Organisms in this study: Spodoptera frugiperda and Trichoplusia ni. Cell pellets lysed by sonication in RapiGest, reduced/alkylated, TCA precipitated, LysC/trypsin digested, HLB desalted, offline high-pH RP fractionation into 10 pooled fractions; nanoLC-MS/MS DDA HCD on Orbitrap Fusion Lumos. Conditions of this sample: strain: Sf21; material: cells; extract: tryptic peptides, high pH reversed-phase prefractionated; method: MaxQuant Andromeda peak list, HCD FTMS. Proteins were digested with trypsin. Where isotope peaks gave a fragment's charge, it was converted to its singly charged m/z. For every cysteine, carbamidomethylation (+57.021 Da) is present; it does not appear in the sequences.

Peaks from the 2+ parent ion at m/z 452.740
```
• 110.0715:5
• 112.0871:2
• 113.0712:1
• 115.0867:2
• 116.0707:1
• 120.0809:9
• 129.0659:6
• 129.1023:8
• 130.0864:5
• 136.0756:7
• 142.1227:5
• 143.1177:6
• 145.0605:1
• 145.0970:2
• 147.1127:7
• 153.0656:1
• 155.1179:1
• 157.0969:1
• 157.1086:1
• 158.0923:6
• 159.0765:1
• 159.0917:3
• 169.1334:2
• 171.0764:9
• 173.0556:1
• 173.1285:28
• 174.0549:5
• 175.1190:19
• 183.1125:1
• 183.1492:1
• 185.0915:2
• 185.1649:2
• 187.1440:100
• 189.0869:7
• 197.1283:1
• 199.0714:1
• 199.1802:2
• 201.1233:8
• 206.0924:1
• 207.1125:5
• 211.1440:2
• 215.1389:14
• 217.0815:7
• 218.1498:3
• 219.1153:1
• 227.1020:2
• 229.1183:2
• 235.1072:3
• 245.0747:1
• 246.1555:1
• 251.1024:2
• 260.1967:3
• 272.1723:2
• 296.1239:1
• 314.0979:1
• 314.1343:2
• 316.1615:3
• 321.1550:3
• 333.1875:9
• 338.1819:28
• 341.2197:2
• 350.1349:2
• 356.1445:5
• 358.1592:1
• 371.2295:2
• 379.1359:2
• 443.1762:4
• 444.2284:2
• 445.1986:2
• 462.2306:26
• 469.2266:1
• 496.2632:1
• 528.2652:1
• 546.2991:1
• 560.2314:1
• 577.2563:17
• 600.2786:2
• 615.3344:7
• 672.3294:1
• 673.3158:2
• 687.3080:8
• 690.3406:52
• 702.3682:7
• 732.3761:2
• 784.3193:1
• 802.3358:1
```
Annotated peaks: y1 at 175.1190 | y2 at 246.1555 | y3 at 333.1875 | y4 at 462.2306 | y5 at 577.2563 | y6 at 690.3406 | b2 at 215.1389 | y1-18 at 157.1086 | y1-17 at 158.0923 | y3-17 at 316.1615 | y4-17 at 445.1986 | y5-17 at 560.2314 | y6-18 at 672.3294 | y6-17 at 673.3158 | b2-18 at 197.1283 | a2 at 187.1440 | precursor-17^2 at 444.2284 | int(SA) at 159.0765 | int(ES-28) at 189.0869 | int(ES-18) at 199.0714 | int(LD-28) at 201.1233 | int(ES) at 217.0815 | int(LD) at 229.1183 | int(DE) at 245.0747 | int(LDE) at 358.1592 | immonium R-17 at 112.0871
Top candidate: TILDESAR - secure, 99%
Chemical formula: C37H65N11O15 | Calculated monoisotopic mass: 903.4662 Da | Explained intensity: 55% | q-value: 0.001 | Stretches of unproven order: T1-I2